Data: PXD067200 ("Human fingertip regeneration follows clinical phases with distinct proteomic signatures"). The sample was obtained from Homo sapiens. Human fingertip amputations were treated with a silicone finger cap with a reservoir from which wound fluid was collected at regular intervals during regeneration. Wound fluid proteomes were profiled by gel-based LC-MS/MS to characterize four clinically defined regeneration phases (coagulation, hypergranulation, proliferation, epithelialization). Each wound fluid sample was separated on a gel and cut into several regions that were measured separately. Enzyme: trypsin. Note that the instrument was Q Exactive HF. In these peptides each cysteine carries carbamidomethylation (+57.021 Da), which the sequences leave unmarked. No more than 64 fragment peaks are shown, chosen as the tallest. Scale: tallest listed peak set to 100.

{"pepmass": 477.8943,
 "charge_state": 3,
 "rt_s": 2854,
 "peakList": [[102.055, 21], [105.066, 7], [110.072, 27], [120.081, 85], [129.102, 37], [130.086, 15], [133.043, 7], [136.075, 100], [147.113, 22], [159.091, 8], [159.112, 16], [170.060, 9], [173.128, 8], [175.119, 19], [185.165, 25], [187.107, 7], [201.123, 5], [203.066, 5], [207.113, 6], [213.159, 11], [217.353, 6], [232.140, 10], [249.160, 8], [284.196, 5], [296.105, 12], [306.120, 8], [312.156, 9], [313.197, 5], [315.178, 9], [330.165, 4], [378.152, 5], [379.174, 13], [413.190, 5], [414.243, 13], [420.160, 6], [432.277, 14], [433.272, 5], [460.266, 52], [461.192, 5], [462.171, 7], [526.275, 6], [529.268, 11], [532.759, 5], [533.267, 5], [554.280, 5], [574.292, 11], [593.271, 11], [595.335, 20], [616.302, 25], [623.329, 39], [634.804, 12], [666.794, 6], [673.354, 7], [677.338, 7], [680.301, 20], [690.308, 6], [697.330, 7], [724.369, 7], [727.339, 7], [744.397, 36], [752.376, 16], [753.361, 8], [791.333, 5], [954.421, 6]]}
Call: RVGFYESDVM[+15.9949]GR [very high, 99%]
Molecular formula: C61H94N18O20S; Monoisotopic mass: 1430.6612 Da; Error: -0.1 ppm; Explained intensity: 52%; Organism: Homo sapiens; Termini: one end was not made by the enzyme; Residues the ladder does not order: R1-G3
Assigned peaks: 102.055 (immonium E) | 120.081 (b2-NH3++) | 136.075 (immonium Y) | 175.119 (y1) | 203.066 (internal SD) | 232.140 (y2) | 313.197 (b3) | 315.178 (y3-CH4SO) | 379.174 (y3) | 414.243 (y4-CH4SO) | 460.266 (b4) | 529.268 (y5-CH4SO) | 593.271 (y5) | 595.335 (a5) | 616.302 (y6-CH4SO) | 623.329 (b5) | 680.301 (y6) | 752.376 (b6) | 791.333 (y7-H2O) | 954.421 (b8)